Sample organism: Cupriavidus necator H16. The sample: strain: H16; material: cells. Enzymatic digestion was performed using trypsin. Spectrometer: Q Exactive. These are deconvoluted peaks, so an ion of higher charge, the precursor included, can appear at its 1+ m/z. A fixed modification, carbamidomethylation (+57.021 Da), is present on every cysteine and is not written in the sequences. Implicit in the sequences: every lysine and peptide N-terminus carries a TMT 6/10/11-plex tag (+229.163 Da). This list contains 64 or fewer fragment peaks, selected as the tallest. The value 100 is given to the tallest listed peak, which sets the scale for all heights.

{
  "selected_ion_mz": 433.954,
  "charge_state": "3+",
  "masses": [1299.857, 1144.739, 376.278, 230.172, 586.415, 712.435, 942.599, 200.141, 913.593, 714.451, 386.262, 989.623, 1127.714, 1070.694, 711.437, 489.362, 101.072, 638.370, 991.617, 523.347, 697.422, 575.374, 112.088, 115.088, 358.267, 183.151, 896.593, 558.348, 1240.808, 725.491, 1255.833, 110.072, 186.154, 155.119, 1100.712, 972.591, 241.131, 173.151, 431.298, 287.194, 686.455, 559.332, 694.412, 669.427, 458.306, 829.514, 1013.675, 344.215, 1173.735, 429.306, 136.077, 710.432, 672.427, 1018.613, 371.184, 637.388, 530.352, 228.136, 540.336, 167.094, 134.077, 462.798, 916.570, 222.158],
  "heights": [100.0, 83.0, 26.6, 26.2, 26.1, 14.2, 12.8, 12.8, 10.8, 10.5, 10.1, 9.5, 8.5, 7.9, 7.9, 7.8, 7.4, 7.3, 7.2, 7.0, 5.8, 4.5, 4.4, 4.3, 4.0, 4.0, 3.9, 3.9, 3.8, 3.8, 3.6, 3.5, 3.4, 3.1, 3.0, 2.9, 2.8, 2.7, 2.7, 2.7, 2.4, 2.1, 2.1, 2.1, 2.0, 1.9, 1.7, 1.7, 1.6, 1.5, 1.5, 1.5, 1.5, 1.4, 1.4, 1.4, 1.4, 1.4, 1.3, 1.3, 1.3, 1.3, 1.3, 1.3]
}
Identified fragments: {"1299.857": "prec", "376.278": "y1", "230.172": "intact tag", "586.415": "y3", "714.451": "b5", "386.262": "b2", "489.362": "y2", "697.422": "b5-17", "112.088": "imm(R-17)", "358.267": "a2", "896.593": "y6-18", "558.348": "b4", "725.491": "y4-17", "287.194": "b1", "686.455": "a5", "1013.675": "y7", "429.306": "a3", "530.352": "a4", "540.336": "b4-18", "462.798": "b7^2"}
Proposed peptide: GVATRPIK, 0.99
Chemical formula: C53[13C]8H108N14[15N]2O14 | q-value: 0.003 | Taxon: Cupriavidus necator | Termini: one end was not made by the enzyme | Residues the ladder does not order: A3-T4